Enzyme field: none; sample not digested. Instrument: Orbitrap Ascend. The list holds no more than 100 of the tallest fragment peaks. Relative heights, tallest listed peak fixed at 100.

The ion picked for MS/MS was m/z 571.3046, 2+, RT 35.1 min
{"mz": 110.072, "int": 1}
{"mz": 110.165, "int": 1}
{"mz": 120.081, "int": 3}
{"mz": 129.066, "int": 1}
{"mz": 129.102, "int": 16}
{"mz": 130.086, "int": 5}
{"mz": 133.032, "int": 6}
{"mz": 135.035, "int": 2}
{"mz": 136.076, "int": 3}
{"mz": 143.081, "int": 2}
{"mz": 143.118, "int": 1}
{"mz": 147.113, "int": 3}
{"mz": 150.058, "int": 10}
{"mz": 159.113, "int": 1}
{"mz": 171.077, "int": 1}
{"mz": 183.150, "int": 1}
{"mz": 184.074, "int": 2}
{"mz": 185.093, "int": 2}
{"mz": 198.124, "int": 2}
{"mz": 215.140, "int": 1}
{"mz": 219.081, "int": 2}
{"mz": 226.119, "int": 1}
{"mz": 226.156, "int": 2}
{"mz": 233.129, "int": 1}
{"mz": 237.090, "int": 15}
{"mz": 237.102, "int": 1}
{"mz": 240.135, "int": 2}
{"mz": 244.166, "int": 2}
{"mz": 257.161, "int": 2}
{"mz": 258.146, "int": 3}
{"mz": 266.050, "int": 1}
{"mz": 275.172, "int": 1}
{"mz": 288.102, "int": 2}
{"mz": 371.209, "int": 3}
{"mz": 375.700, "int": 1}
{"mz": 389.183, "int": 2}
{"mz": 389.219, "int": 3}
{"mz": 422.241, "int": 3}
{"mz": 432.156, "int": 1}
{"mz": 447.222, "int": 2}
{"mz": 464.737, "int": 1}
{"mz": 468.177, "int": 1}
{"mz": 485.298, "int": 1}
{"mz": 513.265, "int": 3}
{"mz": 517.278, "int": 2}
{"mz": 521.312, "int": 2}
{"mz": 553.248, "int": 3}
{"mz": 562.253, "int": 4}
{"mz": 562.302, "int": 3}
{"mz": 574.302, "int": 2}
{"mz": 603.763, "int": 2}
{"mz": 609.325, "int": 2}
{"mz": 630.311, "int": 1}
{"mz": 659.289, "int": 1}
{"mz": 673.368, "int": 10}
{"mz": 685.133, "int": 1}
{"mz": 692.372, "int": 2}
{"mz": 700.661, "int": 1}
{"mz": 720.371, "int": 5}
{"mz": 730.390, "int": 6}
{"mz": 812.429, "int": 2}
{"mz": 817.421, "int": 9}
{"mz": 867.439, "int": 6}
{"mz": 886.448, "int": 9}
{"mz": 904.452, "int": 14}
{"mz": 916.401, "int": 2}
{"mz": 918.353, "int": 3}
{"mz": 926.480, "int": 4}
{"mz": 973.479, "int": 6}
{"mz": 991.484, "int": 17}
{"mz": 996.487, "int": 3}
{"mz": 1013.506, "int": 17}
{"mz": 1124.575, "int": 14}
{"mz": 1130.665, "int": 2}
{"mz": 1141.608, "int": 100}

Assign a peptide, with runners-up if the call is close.
1) KSNYQVFQK [99%]

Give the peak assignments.
147.11 -> y1+; 275.17 -> y2+; 422.24 -> y3+; 521.31 -> y4+; 812.43 -> y6+; 926.48 -> y7+; 1013.51 -> y8+; 720.37 -> b6+; 867.44 -> b7+; 129.10 -> y1-H2O+; 130.09 -> y1-NH3+; 257.16 -> y2-H2O+; 258.15 -> y2-NH3+; 996.49 -> y8-NH3+; 198.12 -> b2-H2O+; 692.37 -> a6+; 562.30 -> p-H2O++; 1141.61 -> p+; 120.08 -> immonium F; 136.08 -> immonium Y
Probably co-isolated: KPYQGVGSSSM/2 at m/z 570.77, with 150.06 -> y1+; 226.16 -> b2+; 237.09 -> y2+; 389.22 -> b3+; 468.18 -> y5+; 517.28 -> b4+; 574.30 -> b5+; 673.37 -> b6+; 730.39 -> b7+; 817.42 -> b8+; 904.45 -> b9+; 991.48 -> b10+